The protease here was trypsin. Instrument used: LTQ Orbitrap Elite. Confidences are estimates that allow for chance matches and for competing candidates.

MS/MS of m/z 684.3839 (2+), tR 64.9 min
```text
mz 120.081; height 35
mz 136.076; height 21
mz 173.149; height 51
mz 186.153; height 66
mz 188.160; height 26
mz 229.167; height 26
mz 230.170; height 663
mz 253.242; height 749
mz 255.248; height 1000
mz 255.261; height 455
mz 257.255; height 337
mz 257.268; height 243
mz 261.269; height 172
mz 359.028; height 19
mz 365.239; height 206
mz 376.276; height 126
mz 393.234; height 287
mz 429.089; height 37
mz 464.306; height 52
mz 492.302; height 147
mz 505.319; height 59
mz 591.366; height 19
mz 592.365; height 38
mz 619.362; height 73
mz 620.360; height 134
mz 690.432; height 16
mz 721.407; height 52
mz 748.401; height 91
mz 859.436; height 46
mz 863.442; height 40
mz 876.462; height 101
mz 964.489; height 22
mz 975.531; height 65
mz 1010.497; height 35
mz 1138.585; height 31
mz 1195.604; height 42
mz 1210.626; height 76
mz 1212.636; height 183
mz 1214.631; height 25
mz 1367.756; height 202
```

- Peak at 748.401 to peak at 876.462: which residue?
  Gap: 128.061 | Match: glutamine (Q) | Residue mass: 128.059

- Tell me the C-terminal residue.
  Residue: lysine (K).

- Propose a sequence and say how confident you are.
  {"[+229.1629]-YVQENEK[+229.1629]": "confident"}

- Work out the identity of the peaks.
  376.276 is y1 +K[+229.1629]; 505.319 is y2 +E; 619.362 is y3 +N; 748.401 is y4 +E; 876.462 is y5 +Q; 975.531 is y6 +V; 393.234 is b1 +[+229.1629]-Y; 492.302 is b2 +V; 620.360 is b3 +Q; 863.442 is b5 +EN; 859.436 is y5-17; 365.239 is a1; 464.306 is a2; 592.365 is a3; 1367.756 is p; 136.076 is imm(Y); 230.170 is whole tag

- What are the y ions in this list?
  y1, y2, y3, y4, y5 and y6.

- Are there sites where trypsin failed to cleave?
  No, none.